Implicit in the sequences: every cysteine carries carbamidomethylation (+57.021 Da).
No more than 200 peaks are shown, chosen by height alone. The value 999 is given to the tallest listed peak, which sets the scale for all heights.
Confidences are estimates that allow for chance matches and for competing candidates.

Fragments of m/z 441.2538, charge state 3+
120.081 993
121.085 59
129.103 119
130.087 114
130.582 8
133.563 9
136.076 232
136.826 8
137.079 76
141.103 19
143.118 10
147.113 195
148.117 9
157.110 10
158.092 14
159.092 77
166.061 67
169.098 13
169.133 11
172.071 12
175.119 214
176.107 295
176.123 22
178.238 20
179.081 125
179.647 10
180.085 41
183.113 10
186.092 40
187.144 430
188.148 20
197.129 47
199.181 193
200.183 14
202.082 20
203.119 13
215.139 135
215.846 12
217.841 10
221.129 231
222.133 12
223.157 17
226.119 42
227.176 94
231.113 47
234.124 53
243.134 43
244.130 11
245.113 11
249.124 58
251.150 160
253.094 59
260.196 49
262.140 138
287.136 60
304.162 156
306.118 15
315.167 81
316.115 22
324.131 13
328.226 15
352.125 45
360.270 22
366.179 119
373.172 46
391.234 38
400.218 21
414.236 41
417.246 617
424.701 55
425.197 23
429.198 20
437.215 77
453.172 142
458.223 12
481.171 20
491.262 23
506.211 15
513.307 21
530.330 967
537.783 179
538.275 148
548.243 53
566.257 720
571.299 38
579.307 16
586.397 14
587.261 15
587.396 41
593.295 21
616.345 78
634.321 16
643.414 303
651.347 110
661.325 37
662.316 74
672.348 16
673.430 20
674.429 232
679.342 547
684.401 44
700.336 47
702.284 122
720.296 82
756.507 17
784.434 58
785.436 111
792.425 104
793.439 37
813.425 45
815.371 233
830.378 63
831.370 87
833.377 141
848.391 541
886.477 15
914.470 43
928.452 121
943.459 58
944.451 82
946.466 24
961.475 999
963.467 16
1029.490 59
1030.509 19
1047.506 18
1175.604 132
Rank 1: IHDAEILLIER (99%)
Modifications: none
Monoisotopic mass: 1320.7402 Da
Mass error: -0.4 ppm
Matched intensity: 34%
Cleavages seen: 9 of 10
Species: Trichoplusia ni
Fragment matches:
- y1-H2O, 157.110
- y1-NH3, 158.092
- y1, 175.119
- y1 M+1, 176.123
- a2, 223.157
- b2, 251.150
- y2-NH3, 287.136
- y2, 304.162
- int. DAE, 316.115
- int. HDA, 324.131
- b3, 366.179
- y3-NH3, 400.218
- y3, 417.246
- int. DAEI, 429.198
- b4, 437.215
- int. HDAE, 453.172
- y4-NH3, 513.307
- y4, 530.330
- b5-H2O, 548.243
- b5, 566.257
- y5, 643.414
- a6, 651.347
- b6-H2O, 661.325
- b6, 679.342
- b7, 792.425

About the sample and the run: Organisms in this study: Spodoptera frugiperda and Trichoplusia ni. The peptides come from proteins digested with trypsin. The peak lists were processed by MaxQuant, which moves fragments of known charge to their 1+ m/z.